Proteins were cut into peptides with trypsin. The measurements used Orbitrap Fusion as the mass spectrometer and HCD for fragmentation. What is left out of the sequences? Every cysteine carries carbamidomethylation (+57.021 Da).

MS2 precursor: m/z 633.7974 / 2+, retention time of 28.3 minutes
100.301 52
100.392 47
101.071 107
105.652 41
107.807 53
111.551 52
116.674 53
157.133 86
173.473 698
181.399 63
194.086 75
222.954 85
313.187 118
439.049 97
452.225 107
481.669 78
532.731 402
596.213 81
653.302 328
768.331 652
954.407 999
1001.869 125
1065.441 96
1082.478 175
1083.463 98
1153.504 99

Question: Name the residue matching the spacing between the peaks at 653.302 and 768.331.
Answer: For a gap of 115.029, the match is aspartate (D), with residue mass 115.027.

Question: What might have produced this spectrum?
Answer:
1. LAQWDSNYNR	confident, 99%

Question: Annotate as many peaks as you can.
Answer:
- y7, 954.41
- y6, 768.33
- y8-H2O^2, 532.73
- y5, 653.30
- b3, 313.19
- y3, 452.23
- Q immonium, 101.07
- y9, 1153.50
- y8-NH3, 1065.44
- a2, 157.13

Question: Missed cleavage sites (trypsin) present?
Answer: None present.